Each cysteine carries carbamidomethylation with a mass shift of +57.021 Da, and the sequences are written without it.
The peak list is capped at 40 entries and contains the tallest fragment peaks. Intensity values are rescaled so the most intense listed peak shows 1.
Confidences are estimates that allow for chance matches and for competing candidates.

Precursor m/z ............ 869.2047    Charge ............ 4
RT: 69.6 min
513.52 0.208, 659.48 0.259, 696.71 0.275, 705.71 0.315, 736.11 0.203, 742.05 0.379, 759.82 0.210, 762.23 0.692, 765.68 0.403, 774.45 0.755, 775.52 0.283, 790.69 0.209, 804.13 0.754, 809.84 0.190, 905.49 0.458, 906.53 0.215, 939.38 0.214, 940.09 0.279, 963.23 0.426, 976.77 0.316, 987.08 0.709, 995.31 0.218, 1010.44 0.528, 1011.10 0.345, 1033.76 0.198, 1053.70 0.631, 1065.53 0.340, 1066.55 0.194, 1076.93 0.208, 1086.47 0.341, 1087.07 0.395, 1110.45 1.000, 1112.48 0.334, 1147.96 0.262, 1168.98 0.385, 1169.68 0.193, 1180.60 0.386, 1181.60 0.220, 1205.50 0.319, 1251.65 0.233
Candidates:
1) YSLKPIADHLGTLLGKPVTFAADCMDAAAEVAK, 99%
Modified residues: only the fixed ones
Calculated mass: 3472.7734 Da
From protein: Phosphoglycerate kinase (PGKS, Q66PT2)
Location: 78-110
Neutral mass: 3472.790 Da
Annotated peaks: 659.48 -> y7+, 774.45 -> y8+, 905.49 -> y9+, 1065.53 -> y10+, 1180.60 -> y11+, 1251.65 -> y12+, 976.77 -> y19++, 1168.98 -> y23++, 513.52 -> b9++, 705.71 -> b13++, 762.23 -> b14++, 790.69 -> b15++, 1076.93 -> b20++, 1112.48 -> b21++, 742.05 -> b21+++, 1147.96 -> b22++, 765.68 -> b22+++, 1205.50 -> b23++, 804.13 -> b23+++, 1010.44 -> b29+++, 1086.47 -> b31+++, 775.52 -> y8+ isotope, 906.53 -> y9+ isotope, 1066.55 -> y10+ isotope, 1181.60 -> y11+ isotope

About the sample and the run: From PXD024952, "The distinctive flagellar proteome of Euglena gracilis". The specimen is from Euglena gracilis. Sample conditions: strain: Z1; medium: Hutner's medium; material: flagellar fraction. Enzyme: trypsin. Which instrument and fragmentation? LTQ Orbitrap Velos and CID. Fragment tolerance: 0.5 m/z.